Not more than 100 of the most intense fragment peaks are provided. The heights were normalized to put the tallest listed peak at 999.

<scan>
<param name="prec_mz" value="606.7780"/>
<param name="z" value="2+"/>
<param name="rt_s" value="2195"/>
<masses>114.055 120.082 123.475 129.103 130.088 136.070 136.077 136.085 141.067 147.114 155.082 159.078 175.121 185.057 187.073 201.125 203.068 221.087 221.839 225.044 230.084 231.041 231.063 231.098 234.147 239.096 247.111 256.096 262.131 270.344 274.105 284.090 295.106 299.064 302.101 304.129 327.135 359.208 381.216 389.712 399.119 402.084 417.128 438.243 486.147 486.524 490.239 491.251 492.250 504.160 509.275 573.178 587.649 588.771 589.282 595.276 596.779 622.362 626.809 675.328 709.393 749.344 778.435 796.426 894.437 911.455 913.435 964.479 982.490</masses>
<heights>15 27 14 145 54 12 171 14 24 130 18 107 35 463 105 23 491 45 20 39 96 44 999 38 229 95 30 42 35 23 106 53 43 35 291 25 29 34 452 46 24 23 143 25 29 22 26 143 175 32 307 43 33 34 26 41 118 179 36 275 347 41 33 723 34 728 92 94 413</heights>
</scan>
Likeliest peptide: DDADSSIQFSK 0.99
Modifications: none
Formula: C50H77N13O22
Bonds covered: 9 of 10
Protein's organism: Homo sapiens
Annotated peaks: 147.114 y1 +K, 234.147 y2 +S, 381.216 y3 +F, 509.275 y4 +Q, 622.362 y5 +I, 709.393 y6 +S, 796.426 y7 +S, 911.455 y8 +D, 982.490 y9 +A, 231.063 b2 +DD, 302.101 b3 +A, 417.128 b4 +D, 504.160 b5 +S, 129.103 y1-H2O, 130.088 y1-NH3, 492.250 y4-NH3, 389.712 y7-H2O++, 964.479 y9-H2O, 284.090 b3-H2O, 399.119 b4-H2O, 486.147 b5-H2O, 573.178 b6-H2O, 203.068 a2, 274.105 a3, 159.078 int. DA-CO, 187.073 int. DA, 201.125 int. SI, 120.082 immonium F

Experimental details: The sample is from Homo sapiens. The digesting enzyme was trypsin. MS/MS fragmentation: HCD.